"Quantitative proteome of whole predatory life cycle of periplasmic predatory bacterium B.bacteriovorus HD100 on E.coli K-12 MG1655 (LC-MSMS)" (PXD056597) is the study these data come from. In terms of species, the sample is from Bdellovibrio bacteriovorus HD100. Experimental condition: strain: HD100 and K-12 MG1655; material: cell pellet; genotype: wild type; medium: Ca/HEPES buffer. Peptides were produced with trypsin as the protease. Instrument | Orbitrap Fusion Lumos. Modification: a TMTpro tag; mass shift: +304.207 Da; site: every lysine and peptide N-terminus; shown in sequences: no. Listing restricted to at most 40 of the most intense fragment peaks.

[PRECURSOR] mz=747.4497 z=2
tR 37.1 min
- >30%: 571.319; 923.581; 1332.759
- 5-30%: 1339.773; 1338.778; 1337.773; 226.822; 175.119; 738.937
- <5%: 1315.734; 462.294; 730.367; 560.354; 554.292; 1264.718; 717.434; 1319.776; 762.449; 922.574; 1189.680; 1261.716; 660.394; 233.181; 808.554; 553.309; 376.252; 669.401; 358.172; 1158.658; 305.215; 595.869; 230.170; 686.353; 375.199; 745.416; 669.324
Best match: AKDPVAER (99%)
Precursor error: -0.7 ppm
Bonds covered: 6 of 7
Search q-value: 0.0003
Neutral mass: 1492.885 Da
Order not fixed by the main ion series: P4-V5
Fragment assignments: 175.119 is y1 +R; 375.199 is y3 +AE; 571.319 is y5 +PV; 686.353 is y6 +D; 376.252 is b1 +A; 808.554 is b2 +K; 923.581 is b3 +D; 560.354 is b5++ +PV; 595.869 is b6++ +A; 1319.776 is b7 +E; 660.394 is b7++; 358.172 is y3-NH3; 553.309 is y5-H2O; 554.292 is y5-NH3; 669.324 is y6-NH3; 738.937 is p-NH3++; 305.215 is whole tag